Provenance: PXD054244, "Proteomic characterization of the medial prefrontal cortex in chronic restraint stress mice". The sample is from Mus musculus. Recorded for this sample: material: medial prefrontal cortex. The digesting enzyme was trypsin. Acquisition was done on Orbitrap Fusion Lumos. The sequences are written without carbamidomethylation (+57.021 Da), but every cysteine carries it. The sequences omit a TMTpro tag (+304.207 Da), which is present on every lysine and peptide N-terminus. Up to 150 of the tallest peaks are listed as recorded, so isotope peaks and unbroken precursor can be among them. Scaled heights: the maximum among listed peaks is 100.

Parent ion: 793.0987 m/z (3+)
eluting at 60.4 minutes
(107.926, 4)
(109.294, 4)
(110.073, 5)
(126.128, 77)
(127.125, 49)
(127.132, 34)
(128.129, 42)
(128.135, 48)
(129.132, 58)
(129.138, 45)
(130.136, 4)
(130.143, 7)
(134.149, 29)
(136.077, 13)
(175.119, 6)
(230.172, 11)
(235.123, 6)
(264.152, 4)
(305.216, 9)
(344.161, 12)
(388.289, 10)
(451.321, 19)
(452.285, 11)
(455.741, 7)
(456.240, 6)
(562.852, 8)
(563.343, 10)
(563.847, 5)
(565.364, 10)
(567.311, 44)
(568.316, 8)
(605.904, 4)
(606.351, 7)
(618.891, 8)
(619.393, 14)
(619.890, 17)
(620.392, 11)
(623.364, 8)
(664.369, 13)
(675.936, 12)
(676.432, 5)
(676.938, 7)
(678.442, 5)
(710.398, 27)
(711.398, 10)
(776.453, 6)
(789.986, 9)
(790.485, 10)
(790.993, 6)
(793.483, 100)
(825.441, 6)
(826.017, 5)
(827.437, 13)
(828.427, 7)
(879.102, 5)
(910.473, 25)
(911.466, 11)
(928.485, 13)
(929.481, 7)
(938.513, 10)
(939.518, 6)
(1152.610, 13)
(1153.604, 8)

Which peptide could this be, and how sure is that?
FDPYTLAIDVLDSPHTIR (99%)

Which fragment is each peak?
- y(1) +R, 175.119
- y(5), 623.364
- y(6) +S, 710.398
- y(7) +D, 825.441
- y(8) +L, 938.513
- y(10) +DV, 1152.610
- b(1) +F, 452.285
- b(2) +D, 567.311
- b(3) +P, 664.369
- b(4) +Y, 827.437
- b(5) +T, 928.485
- y(5)-NH3, 606.351
- b(5)-H2O, 910.473
- imm H, 110.073
- imm Y, 136.077
- intact tag, 305.216
- reporter ion, 126.128
- reporter ion, 127.125
- reporter ion, 127.132
- reporter ion, 128.129
- reporter ion, 128.135
- reporter ion, 129.132
- reporter ion, 129.138
- reporter ion, 130.136
- reporter ion, 130.143
- reporter ion, 134.149
- b(2) iso1, 568.316
- y(6) iso1, 711.398
- b(5) iso1, 929.481
- y(8) iso1, 939.518
- y(10) iso1, 1153.604